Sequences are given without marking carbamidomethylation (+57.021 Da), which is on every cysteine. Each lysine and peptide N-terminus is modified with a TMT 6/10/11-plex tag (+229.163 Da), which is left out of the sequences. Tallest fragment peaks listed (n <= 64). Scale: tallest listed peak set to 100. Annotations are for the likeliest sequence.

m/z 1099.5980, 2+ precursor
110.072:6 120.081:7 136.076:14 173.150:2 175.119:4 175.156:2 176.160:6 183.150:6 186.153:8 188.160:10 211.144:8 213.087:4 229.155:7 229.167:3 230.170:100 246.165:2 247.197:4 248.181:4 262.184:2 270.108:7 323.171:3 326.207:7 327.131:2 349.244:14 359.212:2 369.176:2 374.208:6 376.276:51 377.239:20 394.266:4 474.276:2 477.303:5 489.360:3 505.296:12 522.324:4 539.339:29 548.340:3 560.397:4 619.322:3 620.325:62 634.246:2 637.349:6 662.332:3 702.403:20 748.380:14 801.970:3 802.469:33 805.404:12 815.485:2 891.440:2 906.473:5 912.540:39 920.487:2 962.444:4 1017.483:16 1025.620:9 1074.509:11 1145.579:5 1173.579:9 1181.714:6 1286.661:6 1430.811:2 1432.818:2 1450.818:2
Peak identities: 376.276 = y1 +K | 539.339 = y2 +Y | 702.403 = y3 +Y | 815.485 = y4 +L | 912.540 = y5 +P | 1025.620 = y6 +L | 1181.714 = y8 +GV | 1450.818 = y11 +GPD | 377.239 = b1 +F | 505.296 = b2 +Q | 620.325 = b3 +D | 748.380 = b4 +Q | 805.404 = b5 +G | 1017.483 = b7 +PD | 1074.509 = b8 +G | 1173.579 = b9 +V | 1286.661 = b10 +L | 1432.818 = y11-H2O | 349.244 = a1 | 477.303 = a2 | 1145.579 = a9 | 183.150 = int. LP-CO | 211.144 = int. LP | 213.087 = int. PD | 270.108 = int. GPD | 327.131 = int. GPDG | 369.176 = int. PDGV | 374.208 = int. PLY | 120.081 = imm(F) | 136.076 = imm(Y) | 230.170 = intact tag
Hits:
- FQDQGPDGVLPLYYK, 99%
Molecular formula: C98[13C]8H158N20[15N]2O28 | Explained intensity: 76% | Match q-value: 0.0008 | Protein match: Biotin--protein ligase (Hlcs, Q920N2) | Species: Mus musculus | Measured neutral mass: 2197.181 Da | Residues whose order the peaks leave open: P6-D7

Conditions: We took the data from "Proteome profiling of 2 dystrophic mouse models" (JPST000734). Organism(s): Mus musculus. Sample conditions: strain: C57BL/6 background; material: tibialis anterior muscle; health: mixed: healthy and Duchenne muscular dystrophy models; time: 80 weeks of age; multiplexed genotypes: wild type, mdx, mdx52 (3 mice each); fraction: IEF fraction 25. Proteolysis: trypsin. The mass spectrometer used was Q Exactive, with HCD as the fragmentation method.